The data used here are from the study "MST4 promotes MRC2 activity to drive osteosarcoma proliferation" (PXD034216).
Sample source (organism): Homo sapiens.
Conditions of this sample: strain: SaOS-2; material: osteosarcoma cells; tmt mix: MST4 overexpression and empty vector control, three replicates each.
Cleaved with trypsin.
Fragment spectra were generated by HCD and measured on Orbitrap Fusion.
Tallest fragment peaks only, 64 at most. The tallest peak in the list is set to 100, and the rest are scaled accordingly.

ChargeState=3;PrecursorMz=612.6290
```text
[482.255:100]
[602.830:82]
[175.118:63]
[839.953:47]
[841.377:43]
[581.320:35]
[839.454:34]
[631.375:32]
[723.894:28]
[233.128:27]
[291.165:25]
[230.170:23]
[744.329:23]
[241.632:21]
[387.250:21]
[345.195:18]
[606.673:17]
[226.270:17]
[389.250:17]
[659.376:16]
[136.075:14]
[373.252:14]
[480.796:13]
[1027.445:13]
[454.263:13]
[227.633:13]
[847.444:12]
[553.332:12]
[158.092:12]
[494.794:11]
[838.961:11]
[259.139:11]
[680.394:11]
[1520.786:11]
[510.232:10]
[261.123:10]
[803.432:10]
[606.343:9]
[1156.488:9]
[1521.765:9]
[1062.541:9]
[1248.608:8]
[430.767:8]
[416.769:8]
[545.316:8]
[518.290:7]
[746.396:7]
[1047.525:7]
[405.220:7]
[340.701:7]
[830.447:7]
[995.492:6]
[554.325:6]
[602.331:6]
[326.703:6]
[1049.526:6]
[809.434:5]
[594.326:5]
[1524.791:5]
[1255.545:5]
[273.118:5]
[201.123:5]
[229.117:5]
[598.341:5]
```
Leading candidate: (+229.16)-DHVVEGEPYAGYDR (99%)
PTMs: a TMT 6/10/11-plex tag on the N-terminus; Chemical formula: C78[13C]4H119N20[15N]O27; Calculated mass: 1834.8689 Da; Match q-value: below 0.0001; From protein: Glycosaminoglycan xylosylkinase (FAM20B, O75063); Observed mass: 1834.865 Da; Residues the ladder does not order: G6-E7, Y9-A10, G11-D13
Interpreted peaks: 175.12: y_1, 510.23: y_4, 744.33: y_6, 841.38: y_7, 1027.45: y_9, 1156.49: y_10, 1255.55: y_11, 345.20: b_1, 482.26: b_2, 241.63: b_2^2, 581.32: b_3, 291.17: b_3^2, 680.39: b_4, 340.70: b_4^2, 809.43: b_5, 405.22: b_5^2, 995.49: b_7, 158.09: y_1-17, 273.12: y_2-17, 454.26: a_2, 553.33: a_3, 201.12: int. VE-28, 229.12: int. VE, 233.13: int. PY-28, 261.12: int. PY, 136.08: Imm-Y, 230.17: intact tag